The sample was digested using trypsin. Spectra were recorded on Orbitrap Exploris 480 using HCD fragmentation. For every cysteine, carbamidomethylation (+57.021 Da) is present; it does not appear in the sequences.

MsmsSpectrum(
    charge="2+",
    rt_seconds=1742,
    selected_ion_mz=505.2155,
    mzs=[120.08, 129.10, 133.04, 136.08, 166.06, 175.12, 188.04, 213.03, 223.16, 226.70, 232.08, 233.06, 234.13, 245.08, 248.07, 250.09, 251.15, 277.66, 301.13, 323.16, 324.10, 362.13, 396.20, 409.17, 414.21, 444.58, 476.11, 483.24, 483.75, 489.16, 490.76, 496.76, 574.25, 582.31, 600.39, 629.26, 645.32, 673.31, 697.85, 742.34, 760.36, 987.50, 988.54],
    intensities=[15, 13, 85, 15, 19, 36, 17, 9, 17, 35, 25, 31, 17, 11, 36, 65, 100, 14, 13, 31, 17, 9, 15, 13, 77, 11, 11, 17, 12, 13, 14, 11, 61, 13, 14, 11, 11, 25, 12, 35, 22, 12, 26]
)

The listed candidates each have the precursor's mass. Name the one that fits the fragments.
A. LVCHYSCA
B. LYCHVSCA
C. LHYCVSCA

The answer is C, LHYCVSCA.

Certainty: near certain
Peaks accounted for: 133.04 is imm(C(cam)), 136.08 is imm(Y), 223.16 is a2+, 232.08 is y2-H2O+, 248.07 is internal SC, 250.09 is y2+, 251.15 is b2+, 324.10 is internal YC, 396.20 is b3-H2O+, 414.21 is b3+, 574.25 is b4+, 645.32 is a5+, 673.31 is b5+, 742.34 is b6-H2O+, 760.36 is b6+